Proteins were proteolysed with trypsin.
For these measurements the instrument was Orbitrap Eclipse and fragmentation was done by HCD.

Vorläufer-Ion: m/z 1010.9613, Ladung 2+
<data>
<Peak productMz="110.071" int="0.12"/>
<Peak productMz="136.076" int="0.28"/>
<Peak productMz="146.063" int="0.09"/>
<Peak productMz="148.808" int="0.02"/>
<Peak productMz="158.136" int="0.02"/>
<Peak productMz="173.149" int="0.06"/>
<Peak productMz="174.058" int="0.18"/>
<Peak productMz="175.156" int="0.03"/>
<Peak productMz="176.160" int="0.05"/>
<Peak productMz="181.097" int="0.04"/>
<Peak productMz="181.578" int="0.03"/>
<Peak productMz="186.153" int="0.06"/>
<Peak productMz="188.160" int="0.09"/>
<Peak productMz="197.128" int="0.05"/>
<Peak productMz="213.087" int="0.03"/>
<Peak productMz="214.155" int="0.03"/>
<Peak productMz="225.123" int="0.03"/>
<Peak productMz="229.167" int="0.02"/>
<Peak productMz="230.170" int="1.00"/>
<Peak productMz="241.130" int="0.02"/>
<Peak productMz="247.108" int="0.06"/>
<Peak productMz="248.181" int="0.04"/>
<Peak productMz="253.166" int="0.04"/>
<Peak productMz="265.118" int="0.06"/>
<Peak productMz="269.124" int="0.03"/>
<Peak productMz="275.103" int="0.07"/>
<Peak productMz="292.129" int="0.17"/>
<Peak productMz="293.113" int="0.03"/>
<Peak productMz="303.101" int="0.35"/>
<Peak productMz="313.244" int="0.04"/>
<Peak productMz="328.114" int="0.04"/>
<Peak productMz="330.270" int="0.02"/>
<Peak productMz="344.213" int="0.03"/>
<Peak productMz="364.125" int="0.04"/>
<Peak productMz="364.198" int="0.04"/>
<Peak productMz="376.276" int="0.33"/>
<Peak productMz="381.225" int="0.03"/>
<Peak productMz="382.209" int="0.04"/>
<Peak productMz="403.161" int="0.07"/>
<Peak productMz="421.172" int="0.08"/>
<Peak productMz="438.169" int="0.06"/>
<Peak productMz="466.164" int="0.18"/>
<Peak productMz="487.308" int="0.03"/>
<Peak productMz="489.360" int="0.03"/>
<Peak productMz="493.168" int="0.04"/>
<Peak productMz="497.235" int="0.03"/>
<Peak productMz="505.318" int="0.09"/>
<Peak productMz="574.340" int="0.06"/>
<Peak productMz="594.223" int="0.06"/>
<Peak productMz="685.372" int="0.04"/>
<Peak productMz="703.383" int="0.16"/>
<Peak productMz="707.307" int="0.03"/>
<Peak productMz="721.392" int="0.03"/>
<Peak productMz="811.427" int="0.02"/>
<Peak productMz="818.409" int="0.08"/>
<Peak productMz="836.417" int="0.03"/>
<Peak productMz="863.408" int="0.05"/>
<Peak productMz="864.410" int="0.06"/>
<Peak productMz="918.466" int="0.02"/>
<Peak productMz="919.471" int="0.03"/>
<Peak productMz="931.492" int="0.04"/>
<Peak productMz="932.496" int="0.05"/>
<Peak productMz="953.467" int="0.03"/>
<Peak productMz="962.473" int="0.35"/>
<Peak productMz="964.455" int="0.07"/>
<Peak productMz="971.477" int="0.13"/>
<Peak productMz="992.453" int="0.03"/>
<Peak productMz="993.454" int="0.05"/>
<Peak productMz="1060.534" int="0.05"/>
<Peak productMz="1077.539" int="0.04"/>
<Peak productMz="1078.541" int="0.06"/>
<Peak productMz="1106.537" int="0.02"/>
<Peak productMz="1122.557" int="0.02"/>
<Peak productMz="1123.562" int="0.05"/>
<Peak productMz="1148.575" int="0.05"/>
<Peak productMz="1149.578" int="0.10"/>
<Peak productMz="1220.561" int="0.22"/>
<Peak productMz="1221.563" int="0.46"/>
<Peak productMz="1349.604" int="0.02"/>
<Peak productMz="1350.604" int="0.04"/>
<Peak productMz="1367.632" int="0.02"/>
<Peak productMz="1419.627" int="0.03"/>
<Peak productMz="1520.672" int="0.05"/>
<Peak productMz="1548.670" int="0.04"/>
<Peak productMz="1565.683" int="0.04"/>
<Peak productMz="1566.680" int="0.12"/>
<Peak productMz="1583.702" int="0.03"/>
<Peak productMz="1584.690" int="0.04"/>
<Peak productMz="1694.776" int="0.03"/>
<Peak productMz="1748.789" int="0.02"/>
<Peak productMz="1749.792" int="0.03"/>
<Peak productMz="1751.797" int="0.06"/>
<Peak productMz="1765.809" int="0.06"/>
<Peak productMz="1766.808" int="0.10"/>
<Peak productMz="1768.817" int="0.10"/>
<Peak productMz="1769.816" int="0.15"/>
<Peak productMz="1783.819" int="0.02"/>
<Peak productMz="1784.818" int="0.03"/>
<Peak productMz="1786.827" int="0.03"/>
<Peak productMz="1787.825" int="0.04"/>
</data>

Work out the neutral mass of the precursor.
Subtract 1.00728 from the m/z and multiply the result by 2: 2019.908 Da.

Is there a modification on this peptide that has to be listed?
Yep: acetylation on the N-terminus, phosphorylation on S11 and a TMT 6/10/11-plex tag on K13.

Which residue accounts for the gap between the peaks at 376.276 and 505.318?
It works out to 129.042, which fits glutamate (E) (residue mass 129.043).

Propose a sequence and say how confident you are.
1) (+42.01)-MEYQLREIDES(+79.97)EK(+229.16) | 99%

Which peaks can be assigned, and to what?
* 136.076 = Y immonium
* 146.063 = a1
* 174.058 = b1
* 230.170 = intact tag
* 275.103 = a2
* 303.101 = b2
* 376.276 = y1
* 403.161 = int EYQ-H2O
* 421.172 = int EYQ
* 438.169 = a3
* 466.164 = b3
* 487.308 = y2-H2O
* 505.318 = y2
* 574.340 = y3-H3PO4
* 594.223 = b4
* 703.383 = y4-H3PO4
* 707.307 = b5
* 818.409 = y5-H3PO4
* 863.408 = b6
* 864.410 = b6 isotope
* 931.492 = y6-H3PO4
* 932.496 = y6-H3PO4 isotope
* 964.455 = a7
* 992.453 = b7
* 1060.534 = y7-H3PO4
* 1220.561 = b9
* 1349.604 = b10
* 1350.604 = b10 isotope